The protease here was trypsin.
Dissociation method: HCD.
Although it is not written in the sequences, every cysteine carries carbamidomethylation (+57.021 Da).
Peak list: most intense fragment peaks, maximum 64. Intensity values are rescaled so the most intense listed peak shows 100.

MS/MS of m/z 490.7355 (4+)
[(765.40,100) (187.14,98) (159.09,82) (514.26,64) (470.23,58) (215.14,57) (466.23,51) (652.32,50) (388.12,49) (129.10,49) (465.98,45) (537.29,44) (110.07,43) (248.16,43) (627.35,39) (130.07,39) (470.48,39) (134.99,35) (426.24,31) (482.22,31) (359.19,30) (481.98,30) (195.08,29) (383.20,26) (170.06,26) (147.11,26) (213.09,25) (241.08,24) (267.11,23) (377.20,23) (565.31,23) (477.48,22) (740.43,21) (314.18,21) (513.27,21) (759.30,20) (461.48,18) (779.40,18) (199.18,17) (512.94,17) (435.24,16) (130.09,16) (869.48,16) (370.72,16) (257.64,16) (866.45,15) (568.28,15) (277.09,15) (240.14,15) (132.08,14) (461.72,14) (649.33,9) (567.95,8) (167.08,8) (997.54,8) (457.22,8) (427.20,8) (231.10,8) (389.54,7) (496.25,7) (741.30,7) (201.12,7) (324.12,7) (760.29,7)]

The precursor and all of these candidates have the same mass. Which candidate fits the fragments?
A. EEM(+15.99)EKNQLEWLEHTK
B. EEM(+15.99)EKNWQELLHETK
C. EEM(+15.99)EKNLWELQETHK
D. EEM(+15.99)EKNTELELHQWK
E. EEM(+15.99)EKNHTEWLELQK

Answer: B
For the b and y ions, the match counts are 8 for A, 14 for B, 5 for C, 3 for D and 3 for E.

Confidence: near certain, 99%
Ions assigned: immonium W (159.09) | y(4) (514.26) | b(3)-18 (388.12) | y(1)-18 (129.10) | immonium H (110.07) | y(2) (248.16) | y(5) (627.35) | y(7)-18(2+) (426.24) | y(3)-18 (359.19) | y(1) (147.11) | b(2)-18 (241.08) | y(3) (377.20) | y(6) (740.43) | y(5)(2+) (314.18) | b(6)-18 (759.30) | y(7)(2+) (435.24) | y(1)-17 (130.09) | y(7) (869.48) | y(6)(2+) (370.72) | y(4)(2+) (257.64) | y(13)(3+) M+1 (568.28) | y(10)(2+) (649.33) | y(13)(3+) (567.95) | y(8) (997.54) | a(2) (231.10) | y(4)-18 (496.25) | b(6)-17 (760.29)